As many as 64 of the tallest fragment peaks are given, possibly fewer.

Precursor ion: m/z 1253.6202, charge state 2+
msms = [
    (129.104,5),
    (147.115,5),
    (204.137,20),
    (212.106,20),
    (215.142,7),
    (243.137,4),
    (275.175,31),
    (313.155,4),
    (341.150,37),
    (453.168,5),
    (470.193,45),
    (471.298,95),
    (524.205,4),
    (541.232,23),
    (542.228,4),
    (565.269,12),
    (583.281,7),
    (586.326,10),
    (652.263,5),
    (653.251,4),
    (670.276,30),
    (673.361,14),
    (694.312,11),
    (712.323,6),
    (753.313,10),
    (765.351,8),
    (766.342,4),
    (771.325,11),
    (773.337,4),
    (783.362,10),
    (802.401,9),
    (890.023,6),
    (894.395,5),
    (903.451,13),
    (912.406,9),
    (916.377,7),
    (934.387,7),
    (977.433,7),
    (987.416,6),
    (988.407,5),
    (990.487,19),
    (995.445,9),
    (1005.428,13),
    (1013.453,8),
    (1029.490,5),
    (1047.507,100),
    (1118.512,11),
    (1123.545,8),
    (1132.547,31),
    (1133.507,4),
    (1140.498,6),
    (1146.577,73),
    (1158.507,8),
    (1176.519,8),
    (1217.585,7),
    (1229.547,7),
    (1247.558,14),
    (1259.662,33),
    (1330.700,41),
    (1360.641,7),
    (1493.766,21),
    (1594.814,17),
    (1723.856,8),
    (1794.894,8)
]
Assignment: ELPNEEAETYAIVGSTESDPVAGK
Confidence: strong, 90%
PTMs: none
Formula: C107H168N26O43
Bonds covered: 19 of 23
Species: Leuconostoc gelidum
Neutral mass: 2505.226 Da
Peak assignments: {"1047.507": "y11", "471.298": "y5", "1146.577": "y12", "470.193": "internal PNEE", "1330.700": "y14", "341.150": "internal PNE", "1259.662": "y13", "1132.547": "y22^2", "275.175": "y3", "670.276": "internal PNEEAE", "541.232": "internal PNEEA", "1493.766": "y15", "204.137": "y2", "212.106": "internal PN", "990.487": "y10", "1594.814": "y16", "1247.558": "b11", "673.361": "y7", "903.451": "y9", "565.269": "b5-H2O", "694.312": "b6-H2O", "586.326": "y6", "783.362": "b7", "995.445": "b9-H2O", "802.401": "y8", "912.406": "b8", "1158.507": "b10-H2O", "1723.856": "y17", "765.351": "b7-H2O", "1013.453": "b9", "1123.545": "y22-H2O^2", "1794.894": "y18", "1176.519": "b10", "583.281": "b5", "1229.547": "b11-H2O", "1360.641": "b12", "215.142": "a2", "712.323": "b6", "1029.490": "y11-H2O", "129.104": "y1-H2O", "147.115": "y1", "894.395": "b8-H2O", "243.137": "b2"}

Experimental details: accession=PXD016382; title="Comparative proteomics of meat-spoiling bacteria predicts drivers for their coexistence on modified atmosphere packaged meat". The enzyme used for digestion was trypsin. How were the spectra acquired? On Q Exactive HF-X, using HCD.